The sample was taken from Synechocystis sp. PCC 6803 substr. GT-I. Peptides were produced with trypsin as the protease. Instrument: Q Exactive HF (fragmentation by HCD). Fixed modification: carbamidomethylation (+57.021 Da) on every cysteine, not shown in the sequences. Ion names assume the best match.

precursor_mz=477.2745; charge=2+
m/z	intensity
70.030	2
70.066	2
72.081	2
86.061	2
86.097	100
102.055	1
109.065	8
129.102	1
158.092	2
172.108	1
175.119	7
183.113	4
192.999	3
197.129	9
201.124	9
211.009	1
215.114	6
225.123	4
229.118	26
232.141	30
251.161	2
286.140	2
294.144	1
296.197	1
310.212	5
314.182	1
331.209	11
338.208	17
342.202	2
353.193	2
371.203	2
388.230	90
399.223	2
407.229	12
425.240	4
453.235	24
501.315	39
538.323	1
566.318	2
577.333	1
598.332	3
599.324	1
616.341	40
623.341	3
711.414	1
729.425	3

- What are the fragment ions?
  175.119 → y1
232.141 → y2
331.209 → y3
388.230 → y4
501.315 → y5
251.161 → y5^2+
616.341 → y6
729.425 → y7
225.123 → b2
338.208 → b3
453.235 → b4
566.318 → b5
623.341 → b6
158.092 → y1-17
215.114 → y2-17
314.182 → y3-17
371.203 → y4-17
598.332 → y6-18
711.414 → y7-18
197.129 → a2
310.212 → a3
425.240 → a4
538.323 → a5
201.124 → internal-LD-28
229.118 → internal-LD
286.140 → internal-DLG
342.202 → internal-LLD
399.223 → internal-LDLG
72.081 → imm V
86.097 → imm L/I

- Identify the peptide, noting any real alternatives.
  [-17.0265]-QLLDLGVGR, 99%